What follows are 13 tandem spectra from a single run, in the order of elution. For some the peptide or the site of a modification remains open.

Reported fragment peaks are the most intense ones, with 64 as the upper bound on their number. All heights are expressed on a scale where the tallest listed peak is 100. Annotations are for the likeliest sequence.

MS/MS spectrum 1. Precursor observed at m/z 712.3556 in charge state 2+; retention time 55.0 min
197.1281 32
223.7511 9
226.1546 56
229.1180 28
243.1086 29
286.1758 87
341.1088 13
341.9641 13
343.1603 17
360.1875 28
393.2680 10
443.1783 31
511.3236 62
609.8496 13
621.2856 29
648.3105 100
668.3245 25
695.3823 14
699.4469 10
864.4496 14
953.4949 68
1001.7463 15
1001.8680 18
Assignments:
286.1758 y3+
953.4949 y9+
511.3236 y5+
443.1783 int(PTED)
229.1180 b2+
668.3245 int(PTEDPK)
343.1603 b3+
Top candidate: IDNQPTEDPKPVA
Estimated confidence: 90%
Alternatives: none found

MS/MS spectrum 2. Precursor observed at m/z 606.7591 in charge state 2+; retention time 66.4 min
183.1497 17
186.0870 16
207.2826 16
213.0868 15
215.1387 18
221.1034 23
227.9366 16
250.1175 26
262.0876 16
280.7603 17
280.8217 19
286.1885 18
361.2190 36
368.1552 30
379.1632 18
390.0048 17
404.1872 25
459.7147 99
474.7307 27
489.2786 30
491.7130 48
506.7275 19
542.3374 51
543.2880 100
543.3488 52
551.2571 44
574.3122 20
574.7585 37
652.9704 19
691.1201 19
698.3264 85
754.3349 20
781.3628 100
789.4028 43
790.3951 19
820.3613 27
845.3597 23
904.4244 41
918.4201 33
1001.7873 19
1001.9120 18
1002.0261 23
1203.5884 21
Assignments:
781.3628 y7-CH4SO+
459.7147 y8-CH4SO++
698.3264 y6+
491.7130 y8++
551.2571 y5+
574.7585 precursor-CH4SO++
918.4201 y8-CH4SO+
368.1552 b3+
404.1872 y4+
845.3597 y7+
213.0868 b2-H2O+
Top candidate: TEHM(+15.99)FFGGDR
Estimated confidence: 99%
Alternatives: none found

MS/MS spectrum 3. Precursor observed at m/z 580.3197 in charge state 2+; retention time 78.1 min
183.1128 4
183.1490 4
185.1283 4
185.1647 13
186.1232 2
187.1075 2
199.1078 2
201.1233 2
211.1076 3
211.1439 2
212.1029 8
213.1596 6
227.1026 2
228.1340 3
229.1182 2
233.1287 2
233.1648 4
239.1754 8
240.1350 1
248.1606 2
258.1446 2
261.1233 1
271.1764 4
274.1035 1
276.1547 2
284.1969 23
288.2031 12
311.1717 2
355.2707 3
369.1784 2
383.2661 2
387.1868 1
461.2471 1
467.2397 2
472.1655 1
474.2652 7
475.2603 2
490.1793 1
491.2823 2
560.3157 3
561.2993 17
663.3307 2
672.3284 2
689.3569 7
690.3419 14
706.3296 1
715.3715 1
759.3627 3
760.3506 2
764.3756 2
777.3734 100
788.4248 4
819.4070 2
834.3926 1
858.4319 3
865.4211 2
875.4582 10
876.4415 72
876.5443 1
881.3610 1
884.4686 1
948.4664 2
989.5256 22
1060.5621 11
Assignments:
777.3734 y7+
876.4415 y8+
284.1969 b3+
989.5256 y9+
561.2993 y5+
690.3419 y6+
185.1647 int(IV-CO)
288.2031 y2+
1060.5621 y10+
474.2652 y4+
213.1596 int(IV)
185.1283 int(AI)
271.1764 y2-NH3+
858.4319 y8-H2O+
759.3627 y7-H2O+
355.2707 a4+
672.3284 y6-H2O+
760.3506 y7-NH3+
187.1075 int(VS)
383.2661 b4+
274.1035 int(ESG)
387.1868 int(SGEI)
Top candidate: VAIVSESGEIR
Estimated confidence: 99%
Alternatives: none found

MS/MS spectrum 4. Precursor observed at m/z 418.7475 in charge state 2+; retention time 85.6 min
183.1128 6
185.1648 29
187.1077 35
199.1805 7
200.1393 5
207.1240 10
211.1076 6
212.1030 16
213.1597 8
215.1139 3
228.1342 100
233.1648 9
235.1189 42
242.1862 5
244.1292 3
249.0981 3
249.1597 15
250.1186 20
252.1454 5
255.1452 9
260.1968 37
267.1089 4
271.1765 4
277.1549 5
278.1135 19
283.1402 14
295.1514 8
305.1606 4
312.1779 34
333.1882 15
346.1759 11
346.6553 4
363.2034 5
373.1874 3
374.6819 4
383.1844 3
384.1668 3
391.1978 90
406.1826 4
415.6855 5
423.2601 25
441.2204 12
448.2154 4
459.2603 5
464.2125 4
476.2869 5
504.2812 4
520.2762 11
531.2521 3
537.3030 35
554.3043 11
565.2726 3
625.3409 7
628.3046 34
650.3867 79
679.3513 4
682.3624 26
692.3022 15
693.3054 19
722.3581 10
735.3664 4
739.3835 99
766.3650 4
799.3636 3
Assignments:
391.1978 int(INY)
650.3867 y5+
260.1968 y2+
187.1077 b2+
537.3030 y4+
423.2601 y3+
520.2762 y4-NH3+
242.1862 y2-H2O+
504.2812 int(INYI)
Top candidate: SVINYIK
Estimated confidence: 95%
Alternatives: none found

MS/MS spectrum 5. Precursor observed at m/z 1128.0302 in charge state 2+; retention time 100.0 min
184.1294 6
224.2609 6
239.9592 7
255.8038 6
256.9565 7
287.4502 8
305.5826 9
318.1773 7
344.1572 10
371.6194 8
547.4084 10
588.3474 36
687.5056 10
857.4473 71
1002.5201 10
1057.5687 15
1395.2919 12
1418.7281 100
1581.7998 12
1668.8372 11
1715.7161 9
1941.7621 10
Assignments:
1418.7281 y13+
857.4473 y8+
588.3474 y5+
1057.5687 y10+
1581.7998 y14+
1668.8372 y15+
344.1572 b3+
Top candidate: TNQNESYPYTTVPGDALQTR
Estimated confidence: 90%
Alternatives: none found

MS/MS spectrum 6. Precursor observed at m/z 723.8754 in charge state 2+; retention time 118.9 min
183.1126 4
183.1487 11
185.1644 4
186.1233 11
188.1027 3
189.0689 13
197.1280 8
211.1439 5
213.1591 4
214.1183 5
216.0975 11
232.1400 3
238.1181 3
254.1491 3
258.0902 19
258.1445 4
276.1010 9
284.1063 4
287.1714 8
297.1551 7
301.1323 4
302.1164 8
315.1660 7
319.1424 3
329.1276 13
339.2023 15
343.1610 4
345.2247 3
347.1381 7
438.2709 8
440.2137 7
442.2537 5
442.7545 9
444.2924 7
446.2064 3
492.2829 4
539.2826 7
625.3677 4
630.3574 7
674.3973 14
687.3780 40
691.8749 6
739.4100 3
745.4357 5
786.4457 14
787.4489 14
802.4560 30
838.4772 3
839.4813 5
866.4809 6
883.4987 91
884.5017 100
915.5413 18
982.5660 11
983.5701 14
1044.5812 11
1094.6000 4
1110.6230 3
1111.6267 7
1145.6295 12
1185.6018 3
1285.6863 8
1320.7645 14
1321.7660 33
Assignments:
802.4560 y8+
915.5413 y9+
674.3973 y6+
1145.6295 y11+
1044.5812 y10+
1285.6863 y13-CH4SO+
302.1164 b3+
691.8749 precursor-CH4SO++
745.4357 y7+
284.1063 b3-H2O+
238.1181 b3-CH4SO+
Top candidate: PGM(+15.99)TELGAPALAFR
Estimated confidence: 90%
Alternatives: none found
Probable co-eluting peptide: GMSAVNTGKPIQVPVGGEVLGR (3+), giving b2+ 189.0689, y2+ 232.1400, b3+ 276.1010, y3+ 345.2247, b4+ 347.1381, y4+ 444.2924, b5+ 446.2064, y6+ 630.3574, y7+ 687.3780, y8+ 786.4457, y9+ 883.4987, y10+ 982.5660, y11+ 1110.6230, y13+ 1320.7645

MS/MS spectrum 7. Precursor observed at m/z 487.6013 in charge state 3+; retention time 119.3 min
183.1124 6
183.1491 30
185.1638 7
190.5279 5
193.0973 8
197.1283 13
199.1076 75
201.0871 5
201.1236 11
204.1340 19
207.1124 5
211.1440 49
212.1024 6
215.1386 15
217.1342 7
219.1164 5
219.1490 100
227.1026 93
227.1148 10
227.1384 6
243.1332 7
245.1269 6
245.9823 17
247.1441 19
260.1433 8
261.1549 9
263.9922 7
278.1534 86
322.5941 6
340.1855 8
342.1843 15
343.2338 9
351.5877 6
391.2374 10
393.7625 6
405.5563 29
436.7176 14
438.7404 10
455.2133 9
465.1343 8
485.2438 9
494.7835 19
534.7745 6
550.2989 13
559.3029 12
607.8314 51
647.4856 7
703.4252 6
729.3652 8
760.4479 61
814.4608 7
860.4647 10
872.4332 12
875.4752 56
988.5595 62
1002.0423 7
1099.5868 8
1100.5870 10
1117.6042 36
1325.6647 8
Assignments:
219.1490 a2+
988.5595 y9+
760.4479 y7+
875.4752 y8+
607.8314 y11++
1117.6042 y10+
405.5563 y11+++
247.1441 b2+
494.7835 y9++
550.2989 y10-H2O++
559.3029 y10++
1100.5870 y10-H2O+ isotope
343.2338 y3+
455.2133 int(PEID)
340.1855 int(PEI)
1099.5868 y10-H2O+
703.4252 y6+
Top candidate: VFPEIDGGRFPVK
Estimated confidence: 99%
Alternatives: none found

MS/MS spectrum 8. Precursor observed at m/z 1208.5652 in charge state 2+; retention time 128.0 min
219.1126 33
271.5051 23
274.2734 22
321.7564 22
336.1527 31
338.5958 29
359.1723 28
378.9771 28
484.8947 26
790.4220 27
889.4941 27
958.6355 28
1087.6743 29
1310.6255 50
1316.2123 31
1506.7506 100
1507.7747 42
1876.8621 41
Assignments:
1506.7506 y12+
1310.6255 y10+
1876.8621 y16-CH4SO+
219.1126 b2+
359.1723 b4-H2O+
889.4941 y7+
790.4220 y6+
Top candidate: AFASVGM(+15.99)DDPVEYEVRPNYLQ
Estimated confidence: 90%
Alternatives: none found

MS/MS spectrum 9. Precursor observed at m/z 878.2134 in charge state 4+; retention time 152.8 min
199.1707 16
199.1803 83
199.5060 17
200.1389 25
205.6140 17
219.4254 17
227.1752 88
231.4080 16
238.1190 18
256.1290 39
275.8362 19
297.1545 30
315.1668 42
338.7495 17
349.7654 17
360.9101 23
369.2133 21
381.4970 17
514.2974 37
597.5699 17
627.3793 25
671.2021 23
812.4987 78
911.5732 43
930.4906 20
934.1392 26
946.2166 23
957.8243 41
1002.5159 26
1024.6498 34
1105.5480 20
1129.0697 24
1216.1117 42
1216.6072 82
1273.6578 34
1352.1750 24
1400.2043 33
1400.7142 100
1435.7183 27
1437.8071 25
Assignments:
1400.7142 y26++ isotope
227.1752 b2+
199.1803 a2+
1216.6072 y22++ isotope
812.4987 y7+
911.5732 y8+
315.1668 int(NSI)
1216.1117 y22++
256.1290 int(PGT)
514.2974 y4+
1024.6498 y9+
1400.2043 y26++
297.1545 int(NSI-H2O)
1435.7183 y27++
627.3793 y5+
369.2133 int(SIAP)
238.1190 int(PGT-H2O)
Top candidate: ILVNSIAPGTISAYSGRDEEPEADLVGKIPLER
Estimated confidence: 90%
Alternatives: none found

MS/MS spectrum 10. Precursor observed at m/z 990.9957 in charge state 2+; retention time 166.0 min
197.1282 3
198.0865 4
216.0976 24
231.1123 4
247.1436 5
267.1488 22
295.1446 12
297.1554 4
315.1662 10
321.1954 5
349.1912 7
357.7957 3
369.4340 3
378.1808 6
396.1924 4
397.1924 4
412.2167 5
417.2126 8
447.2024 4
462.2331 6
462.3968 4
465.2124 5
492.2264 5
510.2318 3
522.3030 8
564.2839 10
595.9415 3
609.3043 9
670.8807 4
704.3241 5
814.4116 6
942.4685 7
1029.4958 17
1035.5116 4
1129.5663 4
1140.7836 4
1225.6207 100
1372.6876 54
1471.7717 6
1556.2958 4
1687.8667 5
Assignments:
1225.6207 y10+
1372.6876 y11+
216.0976 int(TN)
267.1488 a2+
1029.4958 y8+
295.1446 b2+
315.1662 int(TNV)
609.3043 b5+
522.3030 y4+
942.4685 y7+
1471.7717 y12+
462.2331 int(FTNV)
378.1808 b3-H2O+
814.4116 y6+
412.2167 int(PVSQ)
247.1436 int(VF)
492.2264 b4-H2O+
704.3241 int(PVSQYE)
198.0865 int(TN-H2O)
297.1554 int(TNV-H2O)
396.1924 b3+
510.2318 b4+
197.1282 int(PV)
Top candidate: FFTNVFPVSQYELAYR
Estimated confidence: 99%
Alternatives: none found

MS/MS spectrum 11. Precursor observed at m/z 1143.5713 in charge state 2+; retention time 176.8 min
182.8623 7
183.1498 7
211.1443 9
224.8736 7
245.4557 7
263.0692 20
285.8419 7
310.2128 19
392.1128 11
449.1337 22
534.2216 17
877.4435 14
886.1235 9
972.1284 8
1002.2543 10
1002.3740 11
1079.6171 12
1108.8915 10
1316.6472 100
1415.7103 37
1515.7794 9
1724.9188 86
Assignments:
1316.6472 y11+
1724.9188 y15+
1415.7103 y12+
449.1337 b4+
263.0692 b2+
310.2128 int(PLV)
877.4435 y7+
392.1128 b3+
211.1443 int(IP)
183.1498 int(IP-CO)
Top candidate: M(+15.99)DEGIPLVVPEVNPETIFDR
Estimated confidence: 90%
Alternatives: none found

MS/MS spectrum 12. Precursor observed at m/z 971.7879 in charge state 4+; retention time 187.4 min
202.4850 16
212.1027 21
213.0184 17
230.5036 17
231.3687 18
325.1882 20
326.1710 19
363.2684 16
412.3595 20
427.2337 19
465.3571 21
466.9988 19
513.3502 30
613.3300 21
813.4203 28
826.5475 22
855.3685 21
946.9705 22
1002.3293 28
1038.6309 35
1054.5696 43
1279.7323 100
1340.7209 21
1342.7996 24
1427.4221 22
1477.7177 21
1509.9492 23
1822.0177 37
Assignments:
1279.7323 y12+
1054.5696 b11+
1822.0177 y17+
1038.6309 y9+
513.3502 y4+
813.4203 b8+
826.5475 y7+
212.1027 int(PN)
325.1882 int(PNL)
326.1710 int(PLD)
Top candidate: YGHLLTGAIGAIEPLDAAVTVPNLFAPGSPDVTIPLKR
Estimated confidence: 60%
Alternatives: none found

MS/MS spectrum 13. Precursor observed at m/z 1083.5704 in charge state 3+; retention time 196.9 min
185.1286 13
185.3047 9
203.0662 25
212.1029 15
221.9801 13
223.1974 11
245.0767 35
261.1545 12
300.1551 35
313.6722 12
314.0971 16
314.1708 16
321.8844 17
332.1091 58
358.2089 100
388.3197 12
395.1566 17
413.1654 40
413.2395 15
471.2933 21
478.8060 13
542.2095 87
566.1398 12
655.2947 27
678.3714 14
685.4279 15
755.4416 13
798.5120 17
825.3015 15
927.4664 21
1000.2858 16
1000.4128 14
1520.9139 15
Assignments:
358.2089 y3+
542.2095 b5+
332.1091 int(SDE)
413.1654 b4+
300.1551 int(IAD)
245.0767 int(DE)
655.2947 b6+
203.0662 int(SD)
471.2933 y4+
395.1566 b4-H2O+
798.5120 y7+
314.0971 int(SDE-H2O)
314.1708 int(EIA)
685.4279 y6+
413.2395 int(IADL)
212.1029 int(PN)
185.1286 int(IA)
261.1545 y2+
Top candidate: (-17.03)-QVSDEIADLDLALSALEAEIEELLLTLPNK
Estimated confidence: 90%
Alternatives: none found

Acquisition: Sample: Chlorobaculum tepidum TLS. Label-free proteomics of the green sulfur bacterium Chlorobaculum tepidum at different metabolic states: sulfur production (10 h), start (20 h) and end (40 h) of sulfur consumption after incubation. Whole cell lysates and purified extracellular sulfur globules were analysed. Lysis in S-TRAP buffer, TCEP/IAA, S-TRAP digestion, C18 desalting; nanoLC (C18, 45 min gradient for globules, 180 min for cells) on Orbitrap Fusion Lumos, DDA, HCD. Sample details: material: whole cell lysate; time: 40 hours post incubation. The peptides result from digestion with trypsin. Fragmentation was carried out by HCD.